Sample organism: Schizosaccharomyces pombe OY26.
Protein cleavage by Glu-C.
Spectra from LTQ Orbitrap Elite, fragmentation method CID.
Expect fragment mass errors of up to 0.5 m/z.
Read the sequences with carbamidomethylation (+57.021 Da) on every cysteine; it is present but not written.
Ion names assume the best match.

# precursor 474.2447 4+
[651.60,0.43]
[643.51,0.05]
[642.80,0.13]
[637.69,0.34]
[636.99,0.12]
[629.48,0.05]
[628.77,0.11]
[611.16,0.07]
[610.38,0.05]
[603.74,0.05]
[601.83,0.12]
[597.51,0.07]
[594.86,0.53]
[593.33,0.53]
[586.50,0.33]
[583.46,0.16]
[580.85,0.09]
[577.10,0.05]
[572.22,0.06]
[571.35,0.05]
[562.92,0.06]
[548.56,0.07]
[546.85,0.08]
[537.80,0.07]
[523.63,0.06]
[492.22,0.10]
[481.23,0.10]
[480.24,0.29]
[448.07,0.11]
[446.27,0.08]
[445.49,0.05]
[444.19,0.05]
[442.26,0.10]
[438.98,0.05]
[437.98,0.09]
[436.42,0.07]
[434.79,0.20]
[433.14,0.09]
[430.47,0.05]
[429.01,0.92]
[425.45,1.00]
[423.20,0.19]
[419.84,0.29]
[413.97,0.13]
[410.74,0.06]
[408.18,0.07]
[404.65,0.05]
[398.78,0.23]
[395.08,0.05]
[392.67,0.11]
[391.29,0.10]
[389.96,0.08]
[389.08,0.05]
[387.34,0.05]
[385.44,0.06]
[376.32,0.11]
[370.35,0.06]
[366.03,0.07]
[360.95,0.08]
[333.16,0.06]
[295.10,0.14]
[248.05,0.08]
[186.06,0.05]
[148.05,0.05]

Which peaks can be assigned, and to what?
y1 at 148.05; y2 at 295.10; y3 at 423.20; y4 at 480.24; y4 iso1 at 481.23; b9 2+ at 537.80; y5 at 593.33; b10 2+ at 594.86; b11 2+ at 651.60

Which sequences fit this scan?
1) GERARTKDCNLLGKFE (confidence 0.99)

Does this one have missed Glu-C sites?
1 missed, following E2.